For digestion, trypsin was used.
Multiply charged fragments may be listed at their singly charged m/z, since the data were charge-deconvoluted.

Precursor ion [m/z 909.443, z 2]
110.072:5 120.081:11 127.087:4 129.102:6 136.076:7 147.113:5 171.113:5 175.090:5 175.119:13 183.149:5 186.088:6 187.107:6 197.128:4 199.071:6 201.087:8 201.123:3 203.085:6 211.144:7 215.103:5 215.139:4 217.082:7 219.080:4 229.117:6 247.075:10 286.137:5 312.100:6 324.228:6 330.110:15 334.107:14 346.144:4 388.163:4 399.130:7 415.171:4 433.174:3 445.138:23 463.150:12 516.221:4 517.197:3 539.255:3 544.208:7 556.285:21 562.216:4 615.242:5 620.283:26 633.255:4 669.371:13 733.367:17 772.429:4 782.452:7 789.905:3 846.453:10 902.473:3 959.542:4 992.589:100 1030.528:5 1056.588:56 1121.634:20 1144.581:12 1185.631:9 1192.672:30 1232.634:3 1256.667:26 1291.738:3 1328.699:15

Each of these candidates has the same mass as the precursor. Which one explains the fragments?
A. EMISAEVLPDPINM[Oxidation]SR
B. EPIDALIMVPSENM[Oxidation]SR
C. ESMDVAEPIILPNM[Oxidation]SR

C, that is, ESMDVAEPIILPNM[Oxidation]SR. Per candidate, the matched b and y ions number 2 for A, 1 for B and 12 for C.

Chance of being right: 0.99
Fragment annotation:
  175.119 y(1)
  199.071 b(2)-H2O
  217.082 b(2)
  286.137 internal DVA
  324.228 internal PII
  330.110 b(3)-H2O
  334.107 internal SMD
  346.144 internal MDV
  433.174 internal SMDV
  445.138 b(4)-H2O
  463.150 b(4)
  544.208 b(5)-H2O
  556.285 y(5)-CH4SO
  562.216 b(5)
  615.242 b(6)-H2O
  620.283 y(5)
  633.255 b(6)
  669.371 y(12)-H2O++
  733.367 y(6)
  782.452 y(7)-CH4SO
  846.453 y(7)
  959.542 y(8)
  992.589 y(9)-CH4SO
  1056.588 y(9)
  1121.634 y(10)-CH4SO
  1185.631 y(10)
  1192.672 y(11)-CH4SO
  1256.667 y(11)
  1291.738 y(12)-CH4SO